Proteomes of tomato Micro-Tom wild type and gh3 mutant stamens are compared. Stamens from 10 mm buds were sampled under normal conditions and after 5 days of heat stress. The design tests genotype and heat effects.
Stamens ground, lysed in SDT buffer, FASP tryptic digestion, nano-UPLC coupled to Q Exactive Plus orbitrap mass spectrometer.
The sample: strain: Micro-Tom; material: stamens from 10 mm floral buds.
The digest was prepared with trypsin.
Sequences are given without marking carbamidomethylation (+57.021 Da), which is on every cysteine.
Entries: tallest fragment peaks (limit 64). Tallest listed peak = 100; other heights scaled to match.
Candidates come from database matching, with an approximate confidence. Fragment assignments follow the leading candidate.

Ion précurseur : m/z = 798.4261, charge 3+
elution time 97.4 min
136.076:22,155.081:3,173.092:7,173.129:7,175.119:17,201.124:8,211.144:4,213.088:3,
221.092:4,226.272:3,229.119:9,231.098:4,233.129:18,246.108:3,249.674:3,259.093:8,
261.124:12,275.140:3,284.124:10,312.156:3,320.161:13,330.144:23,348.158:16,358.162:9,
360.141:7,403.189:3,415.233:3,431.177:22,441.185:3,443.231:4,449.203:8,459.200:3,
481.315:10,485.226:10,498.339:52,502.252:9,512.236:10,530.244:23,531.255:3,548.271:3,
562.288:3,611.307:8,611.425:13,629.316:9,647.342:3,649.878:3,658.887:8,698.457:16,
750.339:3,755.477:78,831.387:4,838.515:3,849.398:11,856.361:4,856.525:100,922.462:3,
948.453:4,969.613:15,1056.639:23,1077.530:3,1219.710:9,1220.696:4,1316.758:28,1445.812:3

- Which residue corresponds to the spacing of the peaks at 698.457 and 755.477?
  A gap of 57.020 fits glycine (G), residue mass 57.021.

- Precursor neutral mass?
  Take the m/z, subtract 1.00728, multiply what remains by 3, and you get 2392.256 Da.

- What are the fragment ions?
  175.119 y1+, 498.339 y4+, 249.674 y4++, 611.425 y5+, 698.457 y6+, 755.477 y7+, 856.525 y8+, 969.613 y9+, 1056.639 y10+, 1219.710 y11+, 1316.758 y12+, 658.887 y12++, 1445.812 y13+, 173.092 b2+, 431.177 b4+, 530.244 b5+, 629.316 b6+, 849.398 b8+, 481.315 y4-NH3+, 838.515 y8-H2O+, 649.878 y12-H2O++, 155.081 b2-H2O+, 284.124 b3-H2O+, 512.236 b5-H2O+, 611.307 b6-H2O+, 831.387 b8-H2O+, 502.252 a5+, 173.129 int. SI-CO, 201.124 int. SI, 211.144 int. LP, 213.088 int. TE-H2O, 221.092 int. GY, 229.119 int. EV, 231.098 int. TE, 233.129 int. PY-CO, 246.108 int. TGS, 259.093 int. EE, 261.124 int. PY, 320.161 int. VGY, 330.144 int. PYS-H2O, 348.158 int. PYS, 358.162 int. EEV, 360.141 int. TEE, 449.203 int. GYVE, 562.288 int. PYSIT, 136.076 Y immonium

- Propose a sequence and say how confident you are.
  * ATEEVVGYVEPYSITGSLPLIR (99%)

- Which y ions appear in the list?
  y1, y4, y5, y6, y7, y8, y9, y10, y11, y12 and y13.

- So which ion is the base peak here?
  m/z 856.525 is y8+: the last 8 residues (TGSLPLIR), charge 1+.

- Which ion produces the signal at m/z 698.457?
  What appears at m/z 698.457 is y6+, namely the last 6 residues (SLPLIR), charge 1+.

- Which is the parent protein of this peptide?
  Acetylornithine deacetylase (A0A3Q7HRC7), residues 387 to 408; number of other genes with the same peptide: 1.